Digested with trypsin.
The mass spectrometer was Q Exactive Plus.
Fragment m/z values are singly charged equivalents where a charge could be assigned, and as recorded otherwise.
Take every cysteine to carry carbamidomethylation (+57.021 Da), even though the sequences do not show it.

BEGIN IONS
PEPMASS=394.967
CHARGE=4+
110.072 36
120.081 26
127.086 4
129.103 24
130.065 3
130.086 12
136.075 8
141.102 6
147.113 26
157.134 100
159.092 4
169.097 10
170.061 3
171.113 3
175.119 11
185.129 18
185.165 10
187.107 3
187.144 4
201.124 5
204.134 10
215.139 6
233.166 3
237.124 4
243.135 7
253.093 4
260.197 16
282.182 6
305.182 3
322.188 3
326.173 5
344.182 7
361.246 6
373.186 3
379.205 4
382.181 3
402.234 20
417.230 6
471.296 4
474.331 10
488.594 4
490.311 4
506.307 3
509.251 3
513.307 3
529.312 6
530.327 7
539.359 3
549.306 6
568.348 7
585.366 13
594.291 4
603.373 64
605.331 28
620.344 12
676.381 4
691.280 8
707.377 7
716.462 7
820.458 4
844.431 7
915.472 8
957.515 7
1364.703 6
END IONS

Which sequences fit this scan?
LVDHEIIHAFPTGK [secure]

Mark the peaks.
110.072  imm(H)
120.081  imm(F)
129.103  y(1)-H2O
130.086  y(1)-NH3
147.113  y(1)
185.165  a(2)
187.107  y(2)-NH3
204.134  y(2)
305.182  y(3)
322.188  internal IHA
379.205  y(7)(2+)
402.234  y(4)
417.230  y(11)(3+)
488.594  y(13)(3+)
549.306  y(5)
594.291  b(5)
620.344  y(6)
707.377  b(6)
820.458  b(7)
957.515  b(8)
1364.703  y(12)

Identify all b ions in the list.
b5, b6, b7 and b8.

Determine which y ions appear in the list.
y1, y2, y3, y4, y5, y6, y7, y11, y12 and y13.